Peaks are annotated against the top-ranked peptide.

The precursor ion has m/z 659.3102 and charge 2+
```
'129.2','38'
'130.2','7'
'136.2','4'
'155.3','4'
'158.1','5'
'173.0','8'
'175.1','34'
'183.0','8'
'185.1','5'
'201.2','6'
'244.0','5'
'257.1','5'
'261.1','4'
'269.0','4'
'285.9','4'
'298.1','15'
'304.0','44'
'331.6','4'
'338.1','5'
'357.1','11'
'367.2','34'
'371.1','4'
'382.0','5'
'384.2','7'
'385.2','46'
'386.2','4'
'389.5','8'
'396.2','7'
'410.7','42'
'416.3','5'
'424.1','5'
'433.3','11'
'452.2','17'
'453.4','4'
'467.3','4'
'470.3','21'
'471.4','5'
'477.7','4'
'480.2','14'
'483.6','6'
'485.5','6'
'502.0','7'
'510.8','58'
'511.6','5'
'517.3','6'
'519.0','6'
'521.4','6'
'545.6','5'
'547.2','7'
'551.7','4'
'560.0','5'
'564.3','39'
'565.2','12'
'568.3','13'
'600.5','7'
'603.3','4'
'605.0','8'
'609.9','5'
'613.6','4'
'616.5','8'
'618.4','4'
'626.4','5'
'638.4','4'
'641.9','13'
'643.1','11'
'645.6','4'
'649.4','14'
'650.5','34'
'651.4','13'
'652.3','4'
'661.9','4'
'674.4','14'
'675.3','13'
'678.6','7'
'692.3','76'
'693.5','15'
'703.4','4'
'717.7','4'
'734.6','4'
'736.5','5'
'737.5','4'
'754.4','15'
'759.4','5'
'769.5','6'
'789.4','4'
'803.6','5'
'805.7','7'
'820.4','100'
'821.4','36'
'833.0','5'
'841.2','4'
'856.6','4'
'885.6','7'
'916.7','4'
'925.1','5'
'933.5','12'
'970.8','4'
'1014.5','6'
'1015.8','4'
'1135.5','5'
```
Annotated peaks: 175.1 y1 | 304.0 y2 | 433.3 y3 | 564.3 y4 | 692.3 y5 | 820.4 y6 | 410.7 y6(2+) | 933.5 y7 | 510.8 y8(2+) | 1135.5 y9 | 568.3 y9(2+) | 298.1 b3 | 385.2 b4 | 626.4 b6 | 754.4 b7 | 885.6 b8 | 1014.5 b9 | 158.1 y1-NH3 | 416.3 y3-NH3 | 547.2 y4-NH3 | 674.4 y5-H2O | 367.2 b4-H2O | 480.2 b5-H2O | 736.5 b7-H2O | 357.1 a4 | 470.3 a5 | 650.5 parent-H2O(2+) | 386.2 b4 isotope | 565.2 y4 isotope | 693.5 y5 isotope | 821.4 y6 isotope
Proposed sequence: (-17.03)-QADSIKQMEER (0.99)
Modified residues: cyclisation to pyroglutamate on the N-terminus; Error: +2.1 ppm; Explained intensity: 63%; Precursor neutral mass: 1316.606 Da; Order not fixed by the main ion series: Q1-A2

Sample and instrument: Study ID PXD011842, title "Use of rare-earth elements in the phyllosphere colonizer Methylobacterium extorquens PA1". Species: Methylorubrum extorquens PA1. The sample: strain: PA1; material: bacterial cells; setting: in planta (Arabidopsis thaliana phyllosphere). The proteins were cleaved with trypsin. Mass spectrometer Orbitrap Fusion, fragmentation HCD. Fragments were measured at unit resolution, so match them within 0.5 m/z.